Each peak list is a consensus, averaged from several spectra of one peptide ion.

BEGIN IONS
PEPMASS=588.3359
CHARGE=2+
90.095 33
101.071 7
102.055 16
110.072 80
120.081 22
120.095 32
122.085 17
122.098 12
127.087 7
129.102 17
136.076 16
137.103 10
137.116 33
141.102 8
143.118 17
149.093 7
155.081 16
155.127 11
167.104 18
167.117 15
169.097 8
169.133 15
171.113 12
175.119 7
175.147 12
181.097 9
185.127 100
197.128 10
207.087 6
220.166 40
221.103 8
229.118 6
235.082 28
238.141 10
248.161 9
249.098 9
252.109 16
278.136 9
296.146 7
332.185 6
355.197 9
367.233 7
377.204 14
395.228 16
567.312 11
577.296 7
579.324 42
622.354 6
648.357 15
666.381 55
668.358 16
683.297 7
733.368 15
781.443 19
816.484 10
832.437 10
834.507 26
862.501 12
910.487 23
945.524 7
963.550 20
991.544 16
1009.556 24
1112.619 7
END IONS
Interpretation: R[Label:13C(6)15N(4)]VEITGPVER[Label:13C(6)15N(4)] - 99%
Mods: a heavy SILAC label on R1 and a heavy SILAC label on R10
Molecular formula: C37[13C]12H86N8[15N]8O16
Monoisotopic mass: 1174.6573 Da
Matched intensity: 38%
Bonds covered: 8 of 9
Matched peaks: 102.06 [Imm-E], 167.12 [y1-H2O], 185.13 [y1], 355.20 [internal-TGPV], 367.23 [a3], 395.23 [b3], 567.31 [y5], 579.32 [precursor-H2O++], 666.38 [b6], 668.36 [y6], 781.44 [y7], 834.51 [a8], 862.50 [b8], 910.49 [y8], 963.55 [a9], 991.54 [b9], 1009.56 [y9]

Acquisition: Derived from Escherichia coli. Frag. method: HCD.